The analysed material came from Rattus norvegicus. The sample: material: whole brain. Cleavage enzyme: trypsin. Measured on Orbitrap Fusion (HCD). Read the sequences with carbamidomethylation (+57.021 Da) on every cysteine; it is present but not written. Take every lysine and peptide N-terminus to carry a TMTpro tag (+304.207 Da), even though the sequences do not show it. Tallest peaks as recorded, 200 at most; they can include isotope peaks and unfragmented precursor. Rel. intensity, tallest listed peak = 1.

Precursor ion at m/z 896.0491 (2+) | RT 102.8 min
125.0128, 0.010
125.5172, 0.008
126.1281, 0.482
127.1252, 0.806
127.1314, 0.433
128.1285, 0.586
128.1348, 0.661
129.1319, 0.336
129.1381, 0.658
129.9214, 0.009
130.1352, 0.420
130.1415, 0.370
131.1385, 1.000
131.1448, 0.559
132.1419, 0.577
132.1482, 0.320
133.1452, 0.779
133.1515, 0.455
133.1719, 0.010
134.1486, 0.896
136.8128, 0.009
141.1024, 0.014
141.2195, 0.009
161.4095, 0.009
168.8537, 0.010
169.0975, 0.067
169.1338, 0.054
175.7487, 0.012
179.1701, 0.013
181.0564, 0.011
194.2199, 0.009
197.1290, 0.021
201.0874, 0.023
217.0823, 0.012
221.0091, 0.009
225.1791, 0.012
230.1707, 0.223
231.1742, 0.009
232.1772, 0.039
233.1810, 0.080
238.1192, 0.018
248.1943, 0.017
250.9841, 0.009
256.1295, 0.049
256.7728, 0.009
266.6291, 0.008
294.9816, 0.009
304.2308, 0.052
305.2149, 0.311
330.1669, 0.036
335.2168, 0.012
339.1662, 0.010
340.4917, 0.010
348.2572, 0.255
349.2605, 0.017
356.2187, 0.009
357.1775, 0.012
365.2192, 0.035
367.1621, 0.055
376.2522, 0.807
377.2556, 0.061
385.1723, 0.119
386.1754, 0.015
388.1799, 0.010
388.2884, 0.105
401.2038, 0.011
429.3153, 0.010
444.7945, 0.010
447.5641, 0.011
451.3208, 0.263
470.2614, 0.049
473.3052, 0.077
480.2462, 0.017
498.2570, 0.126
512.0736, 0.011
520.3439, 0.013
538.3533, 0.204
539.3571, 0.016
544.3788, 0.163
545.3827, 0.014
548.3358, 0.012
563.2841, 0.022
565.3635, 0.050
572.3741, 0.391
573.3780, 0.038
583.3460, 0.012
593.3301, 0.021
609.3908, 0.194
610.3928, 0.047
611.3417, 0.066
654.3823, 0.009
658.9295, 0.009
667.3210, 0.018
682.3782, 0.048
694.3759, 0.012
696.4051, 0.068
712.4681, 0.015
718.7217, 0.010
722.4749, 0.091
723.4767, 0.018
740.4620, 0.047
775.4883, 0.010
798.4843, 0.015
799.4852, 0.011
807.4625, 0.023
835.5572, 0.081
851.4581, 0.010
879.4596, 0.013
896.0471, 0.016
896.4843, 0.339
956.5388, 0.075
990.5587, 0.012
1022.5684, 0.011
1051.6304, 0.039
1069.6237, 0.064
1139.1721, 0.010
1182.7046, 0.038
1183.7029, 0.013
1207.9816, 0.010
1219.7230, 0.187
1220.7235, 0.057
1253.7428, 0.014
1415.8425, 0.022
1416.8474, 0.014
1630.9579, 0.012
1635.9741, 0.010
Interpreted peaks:
| m/z | ion |
|---|---|
| 126.1281 | reporter |
| 127.1252 | reporter |
| 127.1314 | reporter |
| 128.1285 | reporter |
| 128.1348 | reporter |
| 129.1319 | reporter |
| 129.1381 | reporter |
| 130.1352 | reporter |
| 130.1415 | reporter |
| 131.1385 | reporter |
| 131.1448 | reporter |
| 132.1419 | reporter |
| 132.1482 | reporter |
| 133.1452 | reporter |
| 133.1515 | reporter |
| 134.1486 | reporter |
| 141.1024 | internal-PA-CO |
| 169.0975 | internal-PA |
| 169.1338 | internal-PV-CO |
| 197.1290 | internal-PV |
| 217.0823 | internal-SE |
| 238.1192 | internal-PAS-H2O |
| 256.1295 | internal-PAS |
| 305.2149 | whole tag |
| 330.1669 | internal-SEL |
| 348.2572 | a1 |
| 349.2605 | a1 isotope |
| 356.2187 | internal-ELL |
| 365.2192 | internal-PVPA |
| 376.2522 | b1 |
| 377.2556 | b1 isotope |
| 385.1723 | internal-PASE |
| 386.1754 | internal-PASE isotope |
| 401.2038 | internal-ASEL |
| 451.3208 | y1 |
| 473.3052 | b2 |
| 498.2570 | internal-PASEL |
| 520.3439 | y2-H2O |
| 538.3533 | y2 |
| 539.3571 | y2 isotope |
| 544.3788 | a3 |
| 545.3827 | a3 isotope |
| 572.3741 | b3 |
| 573.3780 | b3 isotope |
| 609.3908 | y3 |
| 610.3928 | y3 isotope |
| 611.3417 | internal-PASELL |
| 712.4681 | a5 |
| 722.4749 | y4 |
| 723.4767 | y4 isotope |
| 740.4620 | b5 |
| 835.5572 | y5 |
| 896.0471 | p²⁺ |
| 956.5388 | b7 |
| 1051.6304 | y7 |
| 1069.6237 | b8 |
| 1182.7046 | b9 |
| 1183.7029 | b9 isotope |
| 1219.7230 | y9 |
| 1220.7235 | y9 isotope |
| 1253.7428 | b10 |
| 1415.8425 | y11 |
| 1416.8474 | y11 isotope |
Peptide call: APVPASELLASK, high
Chemical formula: C69[13C]14H141N15[15N]4O23
Theoretical neutral mass: 1790.0799 Da
Mass error: +2.1 ppm
Share of listed intensity explained: 89%
Order not fixed by the main ion series: P4-A5, S6-E7